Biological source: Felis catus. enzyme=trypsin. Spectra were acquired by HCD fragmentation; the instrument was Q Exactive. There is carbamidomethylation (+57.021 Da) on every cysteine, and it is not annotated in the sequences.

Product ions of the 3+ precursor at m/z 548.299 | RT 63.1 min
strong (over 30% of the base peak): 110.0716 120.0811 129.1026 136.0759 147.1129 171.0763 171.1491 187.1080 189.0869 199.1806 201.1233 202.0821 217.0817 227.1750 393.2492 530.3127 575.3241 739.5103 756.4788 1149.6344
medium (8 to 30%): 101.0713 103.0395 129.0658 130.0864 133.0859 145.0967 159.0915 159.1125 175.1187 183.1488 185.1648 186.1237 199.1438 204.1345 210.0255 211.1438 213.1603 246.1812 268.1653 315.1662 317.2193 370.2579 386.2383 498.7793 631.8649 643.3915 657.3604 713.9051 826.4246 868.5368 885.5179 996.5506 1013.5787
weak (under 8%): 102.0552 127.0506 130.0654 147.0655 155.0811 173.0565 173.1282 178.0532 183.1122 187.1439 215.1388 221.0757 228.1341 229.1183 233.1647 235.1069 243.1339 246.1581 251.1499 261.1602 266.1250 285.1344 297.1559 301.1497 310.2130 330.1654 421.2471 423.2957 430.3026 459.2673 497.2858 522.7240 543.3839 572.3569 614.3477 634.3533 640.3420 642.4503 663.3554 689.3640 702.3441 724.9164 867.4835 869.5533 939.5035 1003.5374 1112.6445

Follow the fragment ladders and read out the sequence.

For precursor m/z 548.299 and charge 3+: neutral mass 1641.875 Da.

y series | from C-terminus | start H2O + H+ (19.018):
y1 147.1129: +128.0951 = K
y2 246.1812: +99.0683 = V
y3 393.2492: +147.0680 = F
y4 530.3127: +137.0635 = H
y5 643.3915: +113.0788 = L/I
y6 756.4788: +113.0873 = L/I
y7 885.5179: +129.0391 = E
y8 1013.5787: +128.0608 = Q
y9 1112.6445: +99.0658 = V
Step from the final y ion to the whole peptide (MH+): 530.24 = a gap, not read here

In the b series, reading runs from the N-terminus and begins at a proton (1.007):
b2 217.0817: +216.0744 = a mass that would fit D + T, or E + S
b3 330.1654: +113.0837 = L/I

Joining the ladders at b 330.1654 and y 1112.6445: 201.08 = a mass that would fit N + S

Combined: [216.0744 Da]L[201.08 Da]VQELLHFVK. These steps give only the mass of each gap. Leu and Ile weigh the same, so both are written L.

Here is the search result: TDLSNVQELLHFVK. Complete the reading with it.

216.0744: TD, 216.075 by calculation
201.08: SN, 201.075 by calculation
The whole peptide comes to 1641.873 Da, against 1641.875 measured.

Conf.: high, 99%
Labelled peaks: [(101.0713, "Q immonium"), (102.0552, "E immonium"), (110.0716, "H immonium"), (120.0811, "F immonium"), (129.1026, "y1-H2O"), (130.0864, "y1-NH3"), (147.1129, "y1"), (189.0869, "a2"), (217.0817, "b2"), (246.1812, "y2"), (297.1559, "int. LSN-H2O"), (301.1497, "int. SNV"), (315.1662, "int. LSN"), (330.1654, "b3"), (393.2492, "y3"), (497.2858, "int. LHFV"), (498.7793, "y8-NH3 2+"), (530.3127, "y4"), (643.3915, "y5"), (657.3604, "y11 2+"), (713.9051, "y12 2+"), (756.4788, "y6"), (885.5179, "y7"), (996.5506, "y8-NH3"), (1013.5787, "y8"), (1112.6445, "y9")]
Probable second peptide in the scan: LLEPVLLLGK [z=2] - y2 204.1345, b2 227.1750, y3 317.2193, y4 430.3026, y5 543.3839, y6 642.4503, y7 739.5103